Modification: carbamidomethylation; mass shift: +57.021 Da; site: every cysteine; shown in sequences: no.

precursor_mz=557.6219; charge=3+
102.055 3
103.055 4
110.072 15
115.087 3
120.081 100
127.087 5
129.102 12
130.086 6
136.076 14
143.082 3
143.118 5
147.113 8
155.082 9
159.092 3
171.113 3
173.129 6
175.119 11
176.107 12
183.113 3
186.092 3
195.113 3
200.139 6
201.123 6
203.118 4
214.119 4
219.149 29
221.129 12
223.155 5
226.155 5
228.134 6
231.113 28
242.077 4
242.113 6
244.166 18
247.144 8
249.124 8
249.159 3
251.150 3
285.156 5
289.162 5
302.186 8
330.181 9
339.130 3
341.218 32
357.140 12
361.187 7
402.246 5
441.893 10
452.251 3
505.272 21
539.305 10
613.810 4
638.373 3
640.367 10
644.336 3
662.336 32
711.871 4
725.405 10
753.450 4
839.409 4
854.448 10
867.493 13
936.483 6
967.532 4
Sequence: FTVPGSDIESVHINR
Conf.: confident, 99%
Close rivals: -
Modifications: none; Chemical formula: C73H115N21O24; Intensity explained: 56%; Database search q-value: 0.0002; From protein: ATP-dependent Clp protease, ATP-binding subunit, putative (Bm4855, A0A0J9XLH7); Location: 538-552; Organism: Brugia malayi; Measured neutral mass: 1669.844 Da; Residues the ladder does not order: F1-T2, G5-D7
Peak annotations: imm(F) 120.081, y(12)^2 662.336, b(2)-18 231.113, imm(H) 110.072, int(PGSD) 357.140, a(2) 221.129, y(1) 175.119, y(6) 725.405, y(12)^3 441.893, y(4) 539.305, y(7) 854.448, b(3)-18 330.181, int(PG) 155.082, b(2) 249.124, int(IN-28) 200.139, int(TV) 201.123, int(PGS) 242.113, int(IN) 228.134, int(TV-28) 173.129, int(PG-28) 127.087, y(3) 402.246, y(2) 289.162, int(HI-28) 223.155, y(8) 967.532, y(11)^2 613.810, y(13)^2 711.871, y(5) 638.373, int(TV-18) 183.113, int(HI) 251.150, imm(E) 102.055

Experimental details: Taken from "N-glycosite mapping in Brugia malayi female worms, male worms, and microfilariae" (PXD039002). Source species: Brugia malayi. Sample details: material: microfilariae; time: microfilariae; treatment: PNGase F deglycosylation in 18O water; extract: total tryptic peptides (no enrichment). Digestion was done with trypsin. Data were collected with HCD fragmentation on Q Exactive.